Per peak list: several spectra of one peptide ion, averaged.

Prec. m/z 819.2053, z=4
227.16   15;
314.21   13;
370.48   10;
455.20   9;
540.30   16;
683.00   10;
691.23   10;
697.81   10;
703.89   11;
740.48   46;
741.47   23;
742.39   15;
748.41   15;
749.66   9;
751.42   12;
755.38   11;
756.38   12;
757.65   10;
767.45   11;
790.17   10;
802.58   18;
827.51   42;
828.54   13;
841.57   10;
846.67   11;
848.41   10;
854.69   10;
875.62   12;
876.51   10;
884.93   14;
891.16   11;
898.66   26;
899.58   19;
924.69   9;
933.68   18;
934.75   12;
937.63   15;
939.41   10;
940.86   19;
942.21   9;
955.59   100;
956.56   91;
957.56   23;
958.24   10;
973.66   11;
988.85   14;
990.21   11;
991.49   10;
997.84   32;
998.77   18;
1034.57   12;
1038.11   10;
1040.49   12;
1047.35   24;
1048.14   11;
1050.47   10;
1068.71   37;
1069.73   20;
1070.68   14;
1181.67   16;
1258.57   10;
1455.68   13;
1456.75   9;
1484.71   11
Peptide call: LIAQNPVSYNFHVPLADGGVLLGASPELLLR
Match probability: 90%
Chemical formula: C151H241N39O42 | Monoisotopic mass: 3272.7921 Da | Intensity explained: 41% | Protein: Isochorismate synthase EntC (entC, P0AEJ2) | Taxon: Escherichia coli
Annotated peaks: 227.16 b(2) | 540.30 b(5) | 740.48 y(6) | 741.47 y(6) 13C | 755.38 y(15)(2+) | 827.51 y(7) | 828.54 y(7) 13C | 898.66 y(8) | 899.58 y(8) 13C | 955.59 y(9) | 997.84 b(19)(2+) | 1038.11 b(20)-H2O(2+) | 1047.35 b(20)(2+) | 1068.71 y(10) | 1069.73 y(10) 13C | 1181.67 y(11)

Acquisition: Sample: Escherichia coli. Ions fragmented via HCD. The fragment scans are low resolution (about ±0.5 m/z).